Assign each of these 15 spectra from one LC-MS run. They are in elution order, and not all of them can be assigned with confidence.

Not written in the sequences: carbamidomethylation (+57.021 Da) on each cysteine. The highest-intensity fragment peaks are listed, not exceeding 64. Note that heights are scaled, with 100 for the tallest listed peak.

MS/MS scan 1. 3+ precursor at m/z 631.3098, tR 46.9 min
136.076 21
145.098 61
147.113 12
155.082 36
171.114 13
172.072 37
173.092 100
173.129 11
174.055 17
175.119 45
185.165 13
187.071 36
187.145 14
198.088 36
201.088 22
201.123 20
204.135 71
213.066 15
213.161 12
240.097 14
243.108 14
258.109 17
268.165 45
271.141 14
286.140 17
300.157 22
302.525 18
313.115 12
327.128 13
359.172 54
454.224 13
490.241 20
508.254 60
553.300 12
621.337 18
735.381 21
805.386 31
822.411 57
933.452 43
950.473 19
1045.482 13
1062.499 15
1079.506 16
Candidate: ATIGEVGNAEQSNINW[Trp->Kynurenin]GK, 90%
Annotated peaks:
136.076 21 ?
145.098 61 a2
147.113 12 y1
155.082 36 b2-H2O
171.114 13 internal IG
172.072 37 internal GN
173.092 100 b2
173.129 11 ?
174.055 17 ?
175.119 45 ?
185.165 13 ?
187.071 36 internal GE
187.145 14 ?
198.088 36 ?
201.088 22 internal AE
201.123 20 ?
204.135 71 y2
213.066 15 ?
213.161 12 ?
240.097 14 internal EQ-H2O
243.108 14 internal GNA
258.109 17 internal EQ
268.165 45 b3-H2O
271.141 14 internal VGN
286.140 17 internal GEV
300.157 22 internal IGE
302.525 18 ?
313.115 12 ?
327.128 13 ?
359.172 54 ?
454.224 13 ?
490.241 20 y4-H2O
508.254 60 y4
553.300 12 b6-H2O
621.337 18 y5
735.381 21 y6
805.386 31 y7-NH3
822.411 57 y7
933.452 43 y8-NH3
950.473 19 y8
1045.482 13 ?
1062.499 15 ?
1079.506 16 y9

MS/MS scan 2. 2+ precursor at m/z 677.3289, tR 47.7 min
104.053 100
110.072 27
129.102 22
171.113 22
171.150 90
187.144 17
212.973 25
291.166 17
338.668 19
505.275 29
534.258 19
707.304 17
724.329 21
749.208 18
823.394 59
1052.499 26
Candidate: LGMTQVW[Trp->Kynurenin]NESGK, 90%
Annotated peaks:
104.053 100 immonium M
110.072 27 ?
129.102 22 y1-H2O
171.113 22 b2
171.150 90 ?
187.144 17 ?
212.973 25 ?
291.166 17 y3
338.668 19 ?
505.275 29 ?
534.258 19 ?
707.304 17 y6-NH3
724.329 21 y6
749.208 18 ?
823.394 59 y7
1052.499 26 y9

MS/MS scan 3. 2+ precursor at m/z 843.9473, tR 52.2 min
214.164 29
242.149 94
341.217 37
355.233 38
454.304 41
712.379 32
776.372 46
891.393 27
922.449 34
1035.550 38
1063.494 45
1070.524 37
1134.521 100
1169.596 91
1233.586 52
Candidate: GAILVVAATDGPM[Oxidation]AQTR, 90%
Annotated peaks:
214.164 29 ?
242.149 94 b3
341.217 37 internal VVAA
355.233 38 b4
454.304 41 b5
712.379 32 ?
776.372 46 y7
891.393 27 y8
922.449 34 ?
1035.550 38 ?
1063.494 45 y10
1070.524 37 y11-CH4SO
1134.521 100 y11
1169.596 91 y12-CH4SO
1233.586 52 y12

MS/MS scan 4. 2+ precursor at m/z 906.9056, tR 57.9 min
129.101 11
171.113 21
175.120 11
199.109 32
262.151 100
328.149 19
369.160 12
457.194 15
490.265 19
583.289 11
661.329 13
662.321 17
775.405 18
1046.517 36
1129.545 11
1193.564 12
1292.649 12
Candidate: TPEEYM[Oxidation]GDVIGDLN[Deamidated]SR, 99%
Annotated peaks:
129.101 11 ?
171.113 21 a2
175.120 11 y1
199.109 32 b2
262.151 100 y2
328.149 19 b3
369.160 12 ?
457.194 15 b4
490.265 19 y4
583.289 11 ?
661.329 13 ?
662.321 17 y6
775.405 18 y7
1046.517 36 y10
1129.545 11 ?
1193.564 12 y11
1292.649 12 ?

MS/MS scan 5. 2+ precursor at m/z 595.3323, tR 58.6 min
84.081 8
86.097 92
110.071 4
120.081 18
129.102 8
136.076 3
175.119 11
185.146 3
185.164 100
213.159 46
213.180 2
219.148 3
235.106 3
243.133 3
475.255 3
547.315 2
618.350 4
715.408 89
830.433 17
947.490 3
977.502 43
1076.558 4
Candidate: IVFDPATVTAR, 99%
Annotated peaks:
84.081 8 ?
86.097 92 immonium L/I
110.071 4 ?
120.081 18 immonium F
129.102 8 ?
136.076 3 ?
175.119 11 y1
185.146 3 ?
185.164 100 a2
213.159 46 b2
213.180 2 ?
219.148 3 ?
235.106 3 ?
243.133 3 ?
475.255 3 b4
547.315 2 y5
618.350 4 y6
715.408 89 y7
830.433 17 y8
947.490 3 ?
977.502 43 y9
1076.558 4 y10

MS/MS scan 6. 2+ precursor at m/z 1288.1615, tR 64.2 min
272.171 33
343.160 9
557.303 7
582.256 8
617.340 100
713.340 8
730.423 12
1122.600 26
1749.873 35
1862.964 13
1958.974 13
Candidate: EQVQDIIGQGQQQPTGHIPFTPR selected as M+1, 25%; EQVQDIIGQGQQ[Deamidated]QPTGHIPFTPR, 10%; EQVQDIIGQ[Deamidated]GQQQPTGHIPFTPR, 10%; EQVQDIIGQGQ[Deamidated]QQPTGHIPFTPR, 10%
Annotated peaks (first sequence):
272.171 33 y2
343.160 9 internal VQD
557.303 7 ?
582.256 8 ?
617.340 100 y5
713.340 8 b6
730.423 12 y6
1122.600 26 y10
1749.873 35 ?
1862.964 13 ?
1958.974 13 ?

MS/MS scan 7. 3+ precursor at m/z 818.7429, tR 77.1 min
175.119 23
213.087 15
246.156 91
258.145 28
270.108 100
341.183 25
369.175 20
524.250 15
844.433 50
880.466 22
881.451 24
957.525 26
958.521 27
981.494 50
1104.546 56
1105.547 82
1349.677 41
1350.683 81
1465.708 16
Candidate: RVQFTPDLM[Oxidation]PGDVTGSLVYDAR selected as M+1, 90%
Annotated peaks:
175.119 23 y1
213.087 15 internal PD
246.156 91 y2
258.145 28 internal VTG
270.108 100 internal PGD
341.183 25 ?
369.175 20 internal PGDV
524.250 15 y4
844.433 50 b7
880.466 22 y8
881.451 24 ?
957.525 26 b8
958.521 27 b8 M+1
981.494 50 y9
1104.546 56 b9
1105.547 82 b9 M+1
1349.677 41 y13
1350.683 81 y13 M+1
1465.708 16 ?

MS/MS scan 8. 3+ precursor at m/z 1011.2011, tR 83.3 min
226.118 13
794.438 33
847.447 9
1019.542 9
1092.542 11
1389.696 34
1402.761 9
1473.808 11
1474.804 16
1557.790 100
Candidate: TLLEHVTPQLGAAAAPAPAESSALESLTER selected as M+1, 60%
Annotated peaks:
226.118 13 internal PQ
794.438 33 b7
847.447 9 y7
1019.542 9 b9
1092.542 11 y10
1389.696 34 y13
1402.761 9 b14
1473.808 11 b15
1474.804 16 b15 M+1
1557.790 100 y15

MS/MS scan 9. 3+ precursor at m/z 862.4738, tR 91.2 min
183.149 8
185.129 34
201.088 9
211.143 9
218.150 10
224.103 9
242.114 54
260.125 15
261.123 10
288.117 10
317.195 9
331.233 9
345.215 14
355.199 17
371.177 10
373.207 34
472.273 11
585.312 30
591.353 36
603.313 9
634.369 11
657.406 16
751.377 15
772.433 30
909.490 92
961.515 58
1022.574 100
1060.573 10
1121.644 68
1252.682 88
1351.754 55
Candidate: LASEALADAVGRGEAIVPLCPYIAK selected as M+1, 90%
Annotated peaks:
183.149 8 ?
185.129 34 b2
201.088 9 ?
211.143 9 ?
218.150 10 y2
224.103 9 ?
242.114 54 ?
260.125 15 ?
261.123 10 ?
288.117 10 ?
317.195 9 ?
331.233 9 y3
345.215 14 ?
355.199 17 ?
371.177 10 ?
373.207 34 ?
472.273 11 ?
585.312 30 ?
591.353 36 y5
603.313 9 ?
634.369 11 ?
657.406 16 ?
751.377 15 y6
772.433 30 ?
909.490 92 ?
961.515 58 y8
1022.574 100 ?
1060.573 10 y9
1121.644 68 ?
1252.682 88 ?
1351.754 55 ?

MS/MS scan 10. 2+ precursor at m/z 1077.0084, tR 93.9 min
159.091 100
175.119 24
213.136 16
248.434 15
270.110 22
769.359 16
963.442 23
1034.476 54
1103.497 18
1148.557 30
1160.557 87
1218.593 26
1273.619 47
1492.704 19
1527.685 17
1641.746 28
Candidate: FLGPDMCLAIAATDAETAER selected as M+1, 60%
Annotated peaks:
159.091 100 ?
175.119 24 y1
213.136 16 ?
248.434 15 ?
270.110 22 internal GPD
769.359 16 ?
963.442 23 y9
1034.476 54 y10
1103.497 18 ?
1148.557 30 ?
1160.557 87 ?
1218.593 26 y12
1273.619 47 ?
1492.704 19 ?
1527.685 17 ?
1641.746 28 ?

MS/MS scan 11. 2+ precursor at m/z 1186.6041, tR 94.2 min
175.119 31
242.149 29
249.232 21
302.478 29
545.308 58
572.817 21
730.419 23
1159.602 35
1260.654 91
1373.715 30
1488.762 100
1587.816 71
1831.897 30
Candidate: AAVEGLDEVDLTSQDVAIEIQ[Deamidated]R, 60%; AAVEGLDEVDLTSQ[Deamidated]DVAIEIQR, 20%
Annotated peaks (first sequence):
175.119 31 y1
242.149 29 b3
249.232 21 ?
302.478 29 ?
545.308 58 ?
572.817 21 ?
730.419 23 y6
1159.602 35 y10
1260.654 91 y11
1373.715 30 y12
1488.762 100 y13
1587.816 71 y14
1831.897 30 y16

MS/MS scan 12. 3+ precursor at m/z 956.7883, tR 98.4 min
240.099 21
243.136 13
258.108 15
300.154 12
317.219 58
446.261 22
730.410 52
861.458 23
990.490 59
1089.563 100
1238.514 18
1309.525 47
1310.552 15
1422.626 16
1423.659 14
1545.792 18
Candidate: M[Oxidation]TTTSHFDSVDALEQVVEMGQVEGIK selected as M+1, 90%
Annotated peaks:
240.099 21 internal EQ-H2O
243.136 13 internal LE
258.108 15 internal EQ
300.154 12 internal DAL
317.219 58 y3
446.261 22 y4
730.410 52 y7
861.458 23 y8
990.490 59 y9
1089.563 100 y10
1238.514 18 b11
1309.525 47 b12
1310.552 15 ?
1422.626 16 b13
1423.659 14 ?
1545.792 18 ?

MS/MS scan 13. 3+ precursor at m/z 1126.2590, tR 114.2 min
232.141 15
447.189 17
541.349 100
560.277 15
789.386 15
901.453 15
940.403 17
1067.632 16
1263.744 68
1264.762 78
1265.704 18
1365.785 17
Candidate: AM[Oxidation]EVLIDLPGASTENPADVATPVGDAALVPLVGR selected as M+2, 55%
Annotated peaks:
232.141 15 y2
447.189 17 b4
541.349 100 y5
560.277 15 b5
789.386 15 ?
901.453 15 b8
940.403 17 ?
1067.632 16 y11
1263.744 68 y13
1264.762 78 ?
1265.704 18 ?
1365.785 17 ?

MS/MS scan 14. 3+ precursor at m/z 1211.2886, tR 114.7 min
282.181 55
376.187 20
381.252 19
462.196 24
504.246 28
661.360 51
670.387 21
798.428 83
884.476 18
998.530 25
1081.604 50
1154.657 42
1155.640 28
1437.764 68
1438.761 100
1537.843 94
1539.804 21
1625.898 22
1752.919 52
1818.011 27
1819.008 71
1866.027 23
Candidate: ALSTGYPDTWAFAVDGLIGASPETLVTVHGGTVTAR selected as M+1, 60%
Annotated peaks:
282.181 55 ?
376.187 20 ?
381.252 19 ?
462.196 24 ?
504.246 28 ?
661.360 51 y7
670.387 21 ?
798.428 83 y8
884.476 18 ?
998.530 25 y10
1081.604 50 ?
1154.657 42 ?
1155.640 28 ?
1437.764 68 ?
1438.761 100 ?
1537.843 94 y15
1539.804 21 ?
1625.898 22 ?
1752.919 52 y18
1818.011 27 ?
1819.008 71 ?
1866.027 23 y19

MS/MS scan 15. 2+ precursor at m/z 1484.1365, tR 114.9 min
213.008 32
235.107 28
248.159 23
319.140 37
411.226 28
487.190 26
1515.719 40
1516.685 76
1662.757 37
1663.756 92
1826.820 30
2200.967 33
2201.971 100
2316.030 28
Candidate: DFGNFANPDYYFGYDN[Deamidated]AEVQDLYTK, 45%; DFGNFANPDYYFGYDNAEVQ[Deamidated]DLYTK, 35%
Annotated peaks (first sequence):
213.008 32 ?
235.107 28 a2
248.159 23 y2
319.140 37 internal FGN
411.226 28 y3
487.190 26 ?
1515.719 40 ?
1516.685 76 y13
1662.757 37 ?
1663.756 92 y14
1826.820 30 y15
2200.967 33 ?
2201.971 100 y18
2316.030 28 ?

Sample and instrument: Species sampled: Microbacterium sp. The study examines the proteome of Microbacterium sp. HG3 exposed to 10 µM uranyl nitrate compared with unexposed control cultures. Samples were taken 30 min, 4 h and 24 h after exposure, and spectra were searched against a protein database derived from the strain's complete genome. The sample: strain: HG3. The proteins had been digested by trypsin. Spectra from Q Exactive HF.